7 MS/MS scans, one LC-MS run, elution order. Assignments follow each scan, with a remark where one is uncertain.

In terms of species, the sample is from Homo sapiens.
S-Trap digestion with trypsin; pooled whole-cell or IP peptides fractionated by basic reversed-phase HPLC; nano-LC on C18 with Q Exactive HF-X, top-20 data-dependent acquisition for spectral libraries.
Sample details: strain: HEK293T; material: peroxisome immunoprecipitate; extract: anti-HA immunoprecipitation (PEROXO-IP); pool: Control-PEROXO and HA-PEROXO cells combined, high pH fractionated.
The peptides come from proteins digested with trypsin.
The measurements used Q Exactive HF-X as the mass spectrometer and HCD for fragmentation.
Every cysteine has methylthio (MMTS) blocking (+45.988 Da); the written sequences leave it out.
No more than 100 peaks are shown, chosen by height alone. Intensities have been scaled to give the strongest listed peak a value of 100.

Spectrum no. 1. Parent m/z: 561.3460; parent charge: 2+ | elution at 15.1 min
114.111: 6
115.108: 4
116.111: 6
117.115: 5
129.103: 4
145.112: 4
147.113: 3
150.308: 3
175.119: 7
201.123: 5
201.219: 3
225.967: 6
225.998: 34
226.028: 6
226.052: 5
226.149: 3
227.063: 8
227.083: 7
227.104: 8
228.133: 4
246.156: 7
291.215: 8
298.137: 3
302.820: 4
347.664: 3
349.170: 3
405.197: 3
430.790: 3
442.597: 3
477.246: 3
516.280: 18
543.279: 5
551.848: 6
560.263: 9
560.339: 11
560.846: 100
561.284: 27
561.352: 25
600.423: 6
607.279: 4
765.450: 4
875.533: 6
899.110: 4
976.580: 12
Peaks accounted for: none made
Proposed peptide: none found

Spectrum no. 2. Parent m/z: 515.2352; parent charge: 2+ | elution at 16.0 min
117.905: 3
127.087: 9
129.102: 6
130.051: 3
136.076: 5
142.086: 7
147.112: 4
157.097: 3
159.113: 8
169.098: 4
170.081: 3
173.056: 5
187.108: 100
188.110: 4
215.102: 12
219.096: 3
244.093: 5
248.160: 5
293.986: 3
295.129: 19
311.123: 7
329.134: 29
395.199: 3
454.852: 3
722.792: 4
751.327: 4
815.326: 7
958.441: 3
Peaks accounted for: none made
Proposed peptide: unidentified

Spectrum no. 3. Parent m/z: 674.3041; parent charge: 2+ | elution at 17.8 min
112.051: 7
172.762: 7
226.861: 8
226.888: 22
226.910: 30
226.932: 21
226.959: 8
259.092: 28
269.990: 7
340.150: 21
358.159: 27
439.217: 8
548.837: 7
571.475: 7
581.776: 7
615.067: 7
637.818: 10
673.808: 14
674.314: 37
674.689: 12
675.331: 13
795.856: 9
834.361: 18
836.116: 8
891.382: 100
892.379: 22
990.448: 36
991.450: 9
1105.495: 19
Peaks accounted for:
| m/z | ion |
|---|---|
| 834.361 | y8 |
| 891.382 | y9 |
| 990.448 | y10 |
| 259.092 | b2 |
| 358.159 | b3 |
| 340.150 | b3-H2O |
| 439.217 | b4-H2O |
| 892.379 | y9 isotope |
| 991.450 | y10 isotope |
Proposed peptide: EEVVGGDDSDGLR
P(correct): 90%
Theoretical neutral mass: 1346.5950 Da
Bond coverage: 4 of 12
Residues whose order the peaks leave open: G6-R13

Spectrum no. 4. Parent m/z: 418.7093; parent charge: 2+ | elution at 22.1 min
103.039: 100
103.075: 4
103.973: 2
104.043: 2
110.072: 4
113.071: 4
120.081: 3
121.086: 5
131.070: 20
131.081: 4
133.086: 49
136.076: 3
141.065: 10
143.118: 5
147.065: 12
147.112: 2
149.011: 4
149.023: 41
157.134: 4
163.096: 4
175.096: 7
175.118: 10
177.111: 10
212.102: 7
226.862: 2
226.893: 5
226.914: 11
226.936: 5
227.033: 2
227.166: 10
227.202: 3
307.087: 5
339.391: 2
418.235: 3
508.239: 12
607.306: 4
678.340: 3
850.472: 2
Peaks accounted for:
| m/z | ion |
|---|---|
| 175.118 | y1 |
| 508.239 | y4 |
| 607.306 | y5 |
| 678.340 | y6 |
| 307.087 | y2-NH3 |
| 141.065 | b2-H2O |
| 212.102 | b3-H2O |
| 131.081 | a2 |
Proposed peptide: GTAVAICR
P(correct): 90%
Theoretical neutral mass: 835.4044 Da
Bond coverage: 4 of 7
Residues whose order the peaks leave open: G1-T2, A5-C7

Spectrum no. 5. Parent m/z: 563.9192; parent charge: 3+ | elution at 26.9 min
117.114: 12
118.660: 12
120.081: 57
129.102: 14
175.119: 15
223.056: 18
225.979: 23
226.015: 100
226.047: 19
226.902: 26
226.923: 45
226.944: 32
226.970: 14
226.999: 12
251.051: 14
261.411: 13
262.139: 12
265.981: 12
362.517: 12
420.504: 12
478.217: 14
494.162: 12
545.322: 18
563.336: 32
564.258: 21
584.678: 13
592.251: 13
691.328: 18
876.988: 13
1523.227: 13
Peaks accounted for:
| m/z | ion |
|---|---|
| 262.139 | y2 |
| 478.217 | y4 |
| 592.251 | y5 |
| 691.328 | y6 |
| 251.051 | b2 |
| 129.102 | y1-H2O |
| 223.056 | a2 |
| 120.081 | imm F |
Proposed peptide: TCTTVAFTQVNSEDK
P(correct): 90%
Theoretical neutral mass: 1688.7386 Da
Bond coverage: 5 of 14
Residues whose order the peaks leave open: T1-C2, T3-Q9, S12-E13, D14-K15

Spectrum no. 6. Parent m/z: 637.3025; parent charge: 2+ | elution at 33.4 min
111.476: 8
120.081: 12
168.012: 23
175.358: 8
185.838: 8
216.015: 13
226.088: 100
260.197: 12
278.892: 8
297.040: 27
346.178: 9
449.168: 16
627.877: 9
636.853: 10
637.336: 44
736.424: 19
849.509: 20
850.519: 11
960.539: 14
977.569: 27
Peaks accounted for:
| m/z | ion |
|---|---|
| 260.197 | y2 |
| 736.424 | y6 |
| 849.509 | y7 |
| 977.569 | y8 |
| 297.040 | b2 |
| 960.539 | y8-NH3 |
| 120.081 | imm F |
| 850.519 | y7 isotope |
Proposed peptide: CM[Oxidation]QLTDFILK
P(correct): 90%
Theoretical neutral mass: 1272.5916 Da
Bond coverage: 4 of 9
Residues whose order the peaks leave open: C1-M2, T5-I8, L9-K10

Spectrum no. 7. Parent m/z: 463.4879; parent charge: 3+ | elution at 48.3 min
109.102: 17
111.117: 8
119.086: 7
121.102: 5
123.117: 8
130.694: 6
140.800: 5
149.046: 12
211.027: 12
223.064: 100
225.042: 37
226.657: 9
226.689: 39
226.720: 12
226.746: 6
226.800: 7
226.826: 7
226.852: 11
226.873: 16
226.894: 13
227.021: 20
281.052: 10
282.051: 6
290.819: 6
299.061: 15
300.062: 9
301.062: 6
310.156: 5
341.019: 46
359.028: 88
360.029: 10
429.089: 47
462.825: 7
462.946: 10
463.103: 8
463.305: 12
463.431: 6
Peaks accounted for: none made
Proposed peptide: no reliable match